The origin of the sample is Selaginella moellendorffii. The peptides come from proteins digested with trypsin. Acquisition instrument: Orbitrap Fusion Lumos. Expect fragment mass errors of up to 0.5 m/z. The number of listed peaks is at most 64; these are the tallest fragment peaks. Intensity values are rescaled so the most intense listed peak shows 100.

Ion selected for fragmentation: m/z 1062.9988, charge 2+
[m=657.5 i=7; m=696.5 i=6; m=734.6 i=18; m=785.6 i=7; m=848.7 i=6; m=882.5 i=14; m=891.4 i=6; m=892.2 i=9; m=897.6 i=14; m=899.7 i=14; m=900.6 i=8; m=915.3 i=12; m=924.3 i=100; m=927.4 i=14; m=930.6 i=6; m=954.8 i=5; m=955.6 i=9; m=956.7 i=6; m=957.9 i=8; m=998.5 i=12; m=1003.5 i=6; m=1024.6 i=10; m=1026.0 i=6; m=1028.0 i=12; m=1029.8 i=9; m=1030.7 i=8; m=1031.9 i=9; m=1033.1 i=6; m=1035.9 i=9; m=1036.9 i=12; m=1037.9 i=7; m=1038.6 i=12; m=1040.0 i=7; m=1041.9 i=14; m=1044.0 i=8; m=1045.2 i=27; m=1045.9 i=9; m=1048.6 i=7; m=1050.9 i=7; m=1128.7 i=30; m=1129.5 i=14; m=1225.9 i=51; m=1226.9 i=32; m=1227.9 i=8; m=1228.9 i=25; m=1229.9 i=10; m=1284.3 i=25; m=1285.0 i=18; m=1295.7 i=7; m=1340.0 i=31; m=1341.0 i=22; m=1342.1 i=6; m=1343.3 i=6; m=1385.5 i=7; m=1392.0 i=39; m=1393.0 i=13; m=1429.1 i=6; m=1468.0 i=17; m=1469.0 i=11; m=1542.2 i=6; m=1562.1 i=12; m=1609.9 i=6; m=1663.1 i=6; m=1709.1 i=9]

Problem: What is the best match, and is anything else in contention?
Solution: YDPSTGIYGM(ox)DFFVVLER
Reliability: 99%
Other candidates: none close

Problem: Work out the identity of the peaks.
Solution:
ion	m/z
y10	1228.9
y11	1392.0
y11++	696.5
y13	1562.1
y14	1663.1
y16++	924.3
b7	734.6
b8	897.6
b9	954.8
b14	1609.9
b15	1709.1
y16-H2O++	915.3
y10 isotope	1229.9
y11 isotope	1393.0

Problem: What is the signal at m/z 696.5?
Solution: You are looking at y11++ at m/z 696.5, which corresponds to the last 11 residues (YGMDFFVVLER), charge 2+.

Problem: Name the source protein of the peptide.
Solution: 60S ribosomal protein L11 (SELMODRAFT_271568, D8SCT8), residues 115 to 132.